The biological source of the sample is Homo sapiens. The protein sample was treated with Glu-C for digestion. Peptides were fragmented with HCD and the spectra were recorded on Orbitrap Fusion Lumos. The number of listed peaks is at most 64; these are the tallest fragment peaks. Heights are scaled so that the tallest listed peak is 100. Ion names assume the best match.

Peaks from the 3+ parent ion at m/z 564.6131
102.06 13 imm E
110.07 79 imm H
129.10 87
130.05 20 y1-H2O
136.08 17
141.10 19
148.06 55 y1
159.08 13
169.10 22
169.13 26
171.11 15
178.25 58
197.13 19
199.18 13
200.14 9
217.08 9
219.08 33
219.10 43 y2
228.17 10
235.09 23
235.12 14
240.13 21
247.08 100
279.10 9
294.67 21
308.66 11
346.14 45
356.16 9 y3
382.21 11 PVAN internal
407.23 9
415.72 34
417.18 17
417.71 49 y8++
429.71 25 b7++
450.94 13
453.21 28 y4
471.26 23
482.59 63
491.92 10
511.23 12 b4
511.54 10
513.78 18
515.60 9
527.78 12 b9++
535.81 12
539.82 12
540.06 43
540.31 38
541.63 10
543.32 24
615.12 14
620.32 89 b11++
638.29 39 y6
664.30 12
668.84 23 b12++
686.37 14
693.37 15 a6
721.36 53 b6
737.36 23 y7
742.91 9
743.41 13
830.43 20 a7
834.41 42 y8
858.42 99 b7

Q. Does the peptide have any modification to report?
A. Modified: yes (cyclisation to pyroglutamate on the N-terminus).

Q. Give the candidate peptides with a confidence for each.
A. [-17.0265]-QDQRPLHPVANPHAE, probability 99%

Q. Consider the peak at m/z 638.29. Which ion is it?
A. It is y6 at m/z 638.29: the last 6 residues (ANPHAE), charge 1+.